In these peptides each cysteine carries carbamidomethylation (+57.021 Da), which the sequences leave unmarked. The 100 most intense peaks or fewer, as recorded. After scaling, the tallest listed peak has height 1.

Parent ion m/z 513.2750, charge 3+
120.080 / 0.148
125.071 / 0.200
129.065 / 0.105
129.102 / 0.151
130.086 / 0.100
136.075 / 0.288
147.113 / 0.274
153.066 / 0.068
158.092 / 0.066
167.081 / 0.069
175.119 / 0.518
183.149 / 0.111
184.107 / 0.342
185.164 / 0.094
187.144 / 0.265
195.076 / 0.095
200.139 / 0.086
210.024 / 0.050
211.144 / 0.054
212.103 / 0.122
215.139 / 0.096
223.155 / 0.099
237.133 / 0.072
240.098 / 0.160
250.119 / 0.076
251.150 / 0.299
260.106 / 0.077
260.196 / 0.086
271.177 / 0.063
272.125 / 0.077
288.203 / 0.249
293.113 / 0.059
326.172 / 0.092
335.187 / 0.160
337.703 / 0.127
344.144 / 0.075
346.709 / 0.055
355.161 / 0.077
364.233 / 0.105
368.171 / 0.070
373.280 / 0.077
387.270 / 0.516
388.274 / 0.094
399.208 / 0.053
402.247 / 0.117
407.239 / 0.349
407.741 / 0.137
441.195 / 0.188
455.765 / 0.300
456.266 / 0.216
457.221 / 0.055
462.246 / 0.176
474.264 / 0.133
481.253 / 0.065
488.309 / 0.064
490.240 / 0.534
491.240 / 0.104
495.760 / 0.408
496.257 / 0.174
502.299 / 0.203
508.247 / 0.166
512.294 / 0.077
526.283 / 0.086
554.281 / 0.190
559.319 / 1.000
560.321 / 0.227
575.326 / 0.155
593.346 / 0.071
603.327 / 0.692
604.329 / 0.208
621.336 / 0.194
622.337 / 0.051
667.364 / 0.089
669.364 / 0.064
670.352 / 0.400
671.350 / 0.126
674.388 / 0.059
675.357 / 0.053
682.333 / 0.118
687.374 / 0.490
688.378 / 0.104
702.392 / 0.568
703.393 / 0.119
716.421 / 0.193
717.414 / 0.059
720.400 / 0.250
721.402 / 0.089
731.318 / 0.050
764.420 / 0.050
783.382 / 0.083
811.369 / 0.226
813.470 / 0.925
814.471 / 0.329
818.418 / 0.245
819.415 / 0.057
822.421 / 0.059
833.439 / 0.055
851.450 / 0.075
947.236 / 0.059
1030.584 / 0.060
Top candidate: EQLHLVMQGDVIR, 99%
PTMs: none
Theoretical neutral mass: 1536.8082 Da
Explained intensity: 49%
Neutral mass: 1536.803 Da
Residues whose order the peaks leave open: E1-H4
Fragment matches: y1 (175.119) | y2 (288.203) | y3 (387.270) | y4 (502.299) | y5 (559.319) | y6 (687.374) | y7 (818.418) | y9 (1030.584) | b4 (508.247) | b5 (621.336) | b6 (720.400) | b7 (851.450) | y1-NH3 (158.092) | y2-NH3 (271.177) | y6-H2O (669.364) | y6-NH3 (670.352) | y6-H2O++ (335.187) | b2-H2O (240.098) | b4-H2O (490.240) | b5-H2O (603.327) | b6-H2O (702.392) | b7-H2O (833.439) | b8-H2O++ (481.253) | LH-CO internal (223.155) | LH internal (251.150) | MQ internal (260.106) | GDV internal (272.125) | LHL internal (364.233) | y3 isotope (388.274) | b4-H2O isotope (491.240) | y5 isotope (560.321) | b5-H2O isotope (604.329) | b5 isotope (622.337) | y6-NH3 isotope (671.350) | y6 isotope (688.378) | b6-H2O isotope (703.393) | b6 isotope (721.402) | y7 isotope (819.415)

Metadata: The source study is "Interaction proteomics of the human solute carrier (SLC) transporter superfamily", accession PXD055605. Sampled organism(s): Homo sapiens. Conditions of this sample: strain: HEK 293 Jump In T-REx; material: cells; genotype: overexpression of strep-HA-tagged SLC15A3; treatment: doxycycline induction; dose: 1 µg/mL doxycycline; time: 24 h induction; medium: high-glucose DMEM with 10% FBS; extract: StrepTactin affinity purification. The protein sample was treated with trypsin for digestion. Data were collected with HCD fragmentation on Q Exactive.